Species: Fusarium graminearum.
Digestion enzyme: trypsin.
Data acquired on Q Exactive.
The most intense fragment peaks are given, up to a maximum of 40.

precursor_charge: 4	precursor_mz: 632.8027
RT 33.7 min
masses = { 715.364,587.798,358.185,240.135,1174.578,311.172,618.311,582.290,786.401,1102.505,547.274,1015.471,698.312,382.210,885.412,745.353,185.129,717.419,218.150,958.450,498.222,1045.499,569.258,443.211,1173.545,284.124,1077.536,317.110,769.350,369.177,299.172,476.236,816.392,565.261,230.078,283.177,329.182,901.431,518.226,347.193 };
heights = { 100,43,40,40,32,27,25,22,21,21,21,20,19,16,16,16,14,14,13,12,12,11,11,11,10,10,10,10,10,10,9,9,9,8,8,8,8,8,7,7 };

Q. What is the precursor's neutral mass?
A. 2527.182 Da, from (m/z − 1.00728) × 4.

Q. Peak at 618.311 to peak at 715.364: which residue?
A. It works out to 97.053, which fits proline (P) (residue mass 97.053).

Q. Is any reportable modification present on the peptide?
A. No reportable modification.

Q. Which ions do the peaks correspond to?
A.
m/z 218.150: y2
m/z 347.193: y3
m/z 476.236: y4
m/z 547.274: y5
m/z 618.311: y6
m/z 715.364: y7
m/z 358.185: y7(2+)
m/z 786.401: y8
m/z 901.431: y9
m/z 958.450: y10
m/z 1015.471: y11
m/z 1102.505: y12
m/z 1173.545: y13
m/z 185.129: b2
m/z 299.172: b3
m/z 582.290: b6
m/z 745.353: b7
m/z 816.392: b8
m/z 1045.499: b11
m/z 329.182: y3-H2O
m/z 565.261: b6-NH3
m/z 885.412: b9-H2O
m/z 230.078: internal-GGD
m/z 240.135: internal-AAP
m/z 284.124: internal-PDA
m/z 311.172: internal-AAPA
m/z 317.110: internal-SGGD
m/z 369.177: internal-PAAE
m/z 382.210: internal-PAAAA
m/z 498.222: internal-PAAEE
m/z 518.226: internal-PDAYA
m/z 569.258: internal-PAAEEA

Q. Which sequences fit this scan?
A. IANPDAYASAAPAAAASGGDAPAAEEAK
ID confidence: almost certain, 99%

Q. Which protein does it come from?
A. 60S acidic ribosomal protein P0 (FUG_LOCUS477282, A0A4U9EUQ8, Gibberella zeae), residues 266 to 293.

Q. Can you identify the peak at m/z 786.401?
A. The signal at m/z 786.401 is annotated y8: the last 8 residues (APAAEEAK), charge 1+.

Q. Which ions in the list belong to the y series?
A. y2, y3, y4, y5, y6, y7, y8, y9, y10, y11, y12 and y13.